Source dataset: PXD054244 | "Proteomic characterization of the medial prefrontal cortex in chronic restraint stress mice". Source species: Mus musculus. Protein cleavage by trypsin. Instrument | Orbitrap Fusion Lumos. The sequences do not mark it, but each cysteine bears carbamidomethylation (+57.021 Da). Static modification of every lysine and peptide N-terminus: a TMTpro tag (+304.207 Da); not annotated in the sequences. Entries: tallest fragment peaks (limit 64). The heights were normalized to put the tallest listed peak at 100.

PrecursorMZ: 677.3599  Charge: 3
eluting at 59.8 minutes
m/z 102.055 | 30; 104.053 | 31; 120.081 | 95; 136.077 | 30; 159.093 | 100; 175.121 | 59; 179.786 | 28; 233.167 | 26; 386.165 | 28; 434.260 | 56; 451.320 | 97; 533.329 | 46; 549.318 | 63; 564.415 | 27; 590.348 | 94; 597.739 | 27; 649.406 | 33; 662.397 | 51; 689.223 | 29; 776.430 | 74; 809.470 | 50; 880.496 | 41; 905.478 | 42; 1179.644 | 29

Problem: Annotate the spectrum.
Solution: 159.093 = imm. W | 120.081 = imm. F | 590.348 = b3 | 776.430 = b4 | 549.318 = y4 | 175.121 = y1 | 434.260 = b1 | 662.397 = y5 | 809.470 = y6 | 533.329 = b2 | 905.478 = b5 | 880.496 = y7 | 104.053 = imm. M | 102.055 = imm. E

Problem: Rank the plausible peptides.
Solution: EVGWENMAFIFLNR
How sure: 99%

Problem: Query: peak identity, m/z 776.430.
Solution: Peak m/z 776.430 -> b4: the first 4 residues (EVGW), charge 1+.

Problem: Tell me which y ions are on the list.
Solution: y1, y4, y5, y6 and y7.

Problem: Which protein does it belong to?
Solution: Intraflagellar transport protein 172 homolog (Ift172, Q6VH22), residues 1586 to 1599.

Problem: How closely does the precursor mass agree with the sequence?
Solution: The expected m/z is 677.3545, making the error +8.0 ppm.